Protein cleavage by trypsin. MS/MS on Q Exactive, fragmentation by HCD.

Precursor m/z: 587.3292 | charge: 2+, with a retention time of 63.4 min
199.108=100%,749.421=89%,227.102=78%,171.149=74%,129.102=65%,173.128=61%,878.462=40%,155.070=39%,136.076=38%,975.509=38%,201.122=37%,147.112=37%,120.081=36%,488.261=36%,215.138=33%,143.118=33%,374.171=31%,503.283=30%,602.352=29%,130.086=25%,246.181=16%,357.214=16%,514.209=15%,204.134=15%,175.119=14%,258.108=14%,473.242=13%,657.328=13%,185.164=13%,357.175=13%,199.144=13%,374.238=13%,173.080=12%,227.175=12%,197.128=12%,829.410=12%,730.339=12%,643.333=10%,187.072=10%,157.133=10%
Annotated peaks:
199.108 → internal PE-CO
749.421 → y6
227.102 → internal PE
171.149 → a2
129.102 → y1-H2O
878.462 → y7
975.509 → y8
147.112 → y1
120.081 → imm(F)
488.261 → y8²⁺
374.171 → internal PEF
503.283 → y4
602.352 → y5
130.086 → y1-NH3
246.181 → y2
357.214 → y3-NH3
258.108 → internal EQ
473.242 → internal VPEF
357.175 → internal VEQ
199.144 → b2
374.238 → y3
197.128 → internal VP
730.339 → internal PEFVEQ
Suggested sequence: VVPEFVEQVK
Estimated confidence: very strong
Chemical formula: C55H88N12O16
Precursor error: -0.2 ppm
Backbone bonds with an ion: 8 of 9
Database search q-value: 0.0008
Measured neutral mass: 1172.644 Da